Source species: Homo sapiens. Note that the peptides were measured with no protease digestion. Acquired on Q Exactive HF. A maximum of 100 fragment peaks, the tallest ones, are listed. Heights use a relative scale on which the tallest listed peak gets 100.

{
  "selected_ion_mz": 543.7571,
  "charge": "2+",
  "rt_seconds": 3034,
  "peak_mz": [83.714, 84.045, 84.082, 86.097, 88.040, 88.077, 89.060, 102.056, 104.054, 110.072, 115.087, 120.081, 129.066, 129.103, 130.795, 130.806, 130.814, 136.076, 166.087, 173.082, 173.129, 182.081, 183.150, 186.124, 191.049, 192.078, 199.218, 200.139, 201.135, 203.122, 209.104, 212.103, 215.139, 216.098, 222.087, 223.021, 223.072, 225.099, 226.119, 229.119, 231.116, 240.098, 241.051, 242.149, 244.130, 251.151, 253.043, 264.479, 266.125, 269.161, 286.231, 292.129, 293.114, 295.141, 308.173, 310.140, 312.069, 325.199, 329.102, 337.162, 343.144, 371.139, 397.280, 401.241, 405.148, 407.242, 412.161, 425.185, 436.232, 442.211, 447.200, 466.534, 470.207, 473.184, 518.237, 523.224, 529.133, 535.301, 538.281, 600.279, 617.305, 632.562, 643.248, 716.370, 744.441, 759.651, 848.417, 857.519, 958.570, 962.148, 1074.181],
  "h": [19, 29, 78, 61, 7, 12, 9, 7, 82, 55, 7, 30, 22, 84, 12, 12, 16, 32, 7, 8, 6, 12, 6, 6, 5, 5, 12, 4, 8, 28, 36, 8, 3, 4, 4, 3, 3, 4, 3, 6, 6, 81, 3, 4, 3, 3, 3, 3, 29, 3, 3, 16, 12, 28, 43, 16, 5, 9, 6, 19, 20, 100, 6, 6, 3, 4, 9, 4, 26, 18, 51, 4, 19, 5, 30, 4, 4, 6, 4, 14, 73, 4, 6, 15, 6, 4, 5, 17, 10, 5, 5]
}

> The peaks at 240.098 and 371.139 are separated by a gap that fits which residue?
Taking the difference yields 131.041, in agreement with methionine (M), residue mass 131.040.

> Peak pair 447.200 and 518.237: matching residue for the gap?
The gap comes to 71.037. The residue that fits is alanine (A), residue mass 71.037.

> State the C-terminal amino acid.
That is tyrosine (Y).

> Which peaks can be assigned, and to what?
{"y1 +Y": 182.081, "y2 +Q": 310.140, "y3 +H": 447.200, "y4 +A": 518.237, "y5 +V": 617.305, "y6 +V": 716.370, "b2 +[Gln->pyro-Glu]-QQ": 240.098, "b3 +M": 371.139, "b4 +V": 470.207, "y2-18": 292.129, "y2-17": 293.114, "y5-17": 600.279, "b2-18": 222.087, "b2-17": 223.072, "a1": 84.045, "a2": 212.103, "a3": 343.144, "a4": 442.211, "int. MV-28": 203.122, "int. AH": 209.104, "int. MV": 231.116, "int. HQ": 266.125, "int. VAH": 308.173, "int. AHQ": 337.162, "int. VVAH": 407.242, "int. VAHQ": 436.232, "imm M": 104.054, "imm H": 110.072, "imm Y": 136.076}

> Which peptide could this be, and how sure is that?
[Gln->pyro-Glu]-QQMVVAHQY [high]